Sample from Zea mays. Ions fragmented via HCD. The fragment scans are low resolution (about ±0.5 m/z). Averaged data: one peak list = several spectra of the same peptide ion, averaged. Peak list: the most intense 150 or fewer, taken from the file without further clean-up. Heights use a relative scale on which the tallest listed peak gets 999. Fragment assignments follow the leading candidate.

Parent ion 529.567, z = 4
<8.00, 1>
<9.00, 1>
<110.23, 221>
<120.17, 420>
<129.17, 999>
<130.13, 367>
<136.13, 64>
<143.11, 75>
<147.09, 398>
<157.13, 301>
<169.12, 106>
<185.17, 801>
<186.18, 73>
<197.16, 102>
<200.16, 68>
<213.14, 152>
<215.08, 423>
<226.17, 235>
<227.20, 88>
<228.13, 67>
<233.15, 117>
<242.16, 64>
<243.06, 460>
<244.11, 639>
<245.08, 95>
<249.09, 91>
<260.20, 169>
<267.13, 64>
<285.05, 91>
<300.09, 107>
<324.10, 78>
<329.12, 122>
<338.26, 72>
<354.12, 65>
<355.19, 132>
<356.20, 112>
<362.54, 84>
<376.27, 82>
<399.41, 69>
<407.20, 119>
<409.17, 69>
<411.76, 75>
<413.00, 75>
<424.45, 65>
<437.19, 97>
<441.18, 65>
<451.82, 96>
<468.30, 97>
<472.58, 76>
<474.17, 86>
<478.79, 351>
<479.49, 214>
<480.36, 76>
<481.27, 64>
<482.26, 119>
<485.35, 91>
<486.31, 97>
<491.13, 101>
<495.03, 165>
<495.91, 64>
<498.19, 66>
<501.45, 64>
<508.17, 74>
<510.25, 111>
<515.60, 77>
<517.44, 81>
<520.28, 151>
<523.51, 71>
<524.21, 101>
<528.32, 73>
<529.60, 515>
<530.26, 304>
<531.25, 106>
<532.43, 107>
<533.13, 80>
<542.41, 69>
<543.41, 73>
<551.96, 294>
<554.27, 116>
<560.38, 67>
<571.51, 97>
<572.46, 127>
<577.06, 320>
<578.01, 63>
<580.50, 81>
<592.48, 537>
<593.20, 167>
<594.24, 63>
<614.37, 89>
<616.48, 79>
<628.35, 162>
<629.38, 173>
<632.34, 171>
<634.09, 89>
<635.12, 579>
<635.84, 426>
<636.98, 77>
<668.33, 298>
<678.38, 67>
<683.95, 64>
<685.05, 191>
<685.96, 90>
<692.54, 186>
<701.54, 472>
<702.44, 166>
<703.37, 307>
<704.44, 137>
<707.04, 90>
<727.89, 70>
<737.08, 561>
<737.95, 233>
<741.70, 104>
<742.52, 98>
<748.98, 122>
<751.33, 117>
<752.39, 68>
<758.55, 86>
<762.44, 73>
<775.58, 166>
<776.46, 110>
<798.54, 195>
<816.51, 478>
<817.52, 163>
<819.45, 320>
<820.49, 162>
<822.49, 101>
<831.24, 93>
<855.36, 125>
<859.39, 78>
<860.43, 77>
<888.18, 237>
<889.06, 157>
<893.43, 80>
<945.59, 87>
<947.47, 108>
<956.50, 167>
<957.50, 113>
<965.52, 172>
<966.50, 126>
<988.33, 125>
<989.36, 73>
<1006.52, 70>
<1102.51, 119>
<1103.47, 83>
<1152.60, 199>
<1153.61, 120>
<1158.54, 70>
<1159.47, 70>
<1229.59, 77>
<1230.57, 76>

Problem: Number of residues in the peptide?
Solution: Length: 18 residues.

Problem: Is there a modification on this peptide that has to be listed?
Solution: None to report.

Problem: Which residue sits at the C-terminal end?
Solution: Lysine, written K.

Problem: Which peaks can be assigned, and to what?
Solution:
147.09  y1
260.20  y2
407.20  y3
520.28  y4
762.44  y6
819.45  y7
956.50  y8
478.79  y8++
1152.60  y10
577.06  y10++
707.04  y12++
775.58  y13++
888.18  y15++
592.48  y15+++
635.12  y16+++
213.14  b2
703.37  b6
482.26  b8++
580.50  b10++
798.54  b14++
855.36  b15++
129.17  y1-H2O
242.16  y2-H2O
324.10  b3-NH3
945.59  b8-H2O
185.17  a2
668.33  y17+++ or b12-H2O++
110.23  immonium H
120.17  immonium F
704.44  b6 13C
820.49  y7 13C
957.50  y8 13C
1153.61  y10 13C

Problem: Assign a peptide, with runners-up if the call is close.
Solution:
1) IVKPQHFLPVHGELLFLK (confidence 0.99)

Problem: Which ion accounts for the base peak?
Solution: m/z 129.17 is y1-H2O: the last residue (K), charge 1+ after loss of water.

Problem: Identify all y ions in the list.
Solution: y1, y2, y3, y4, y6, y7, y8, y10, y12, y13, y15 and y16.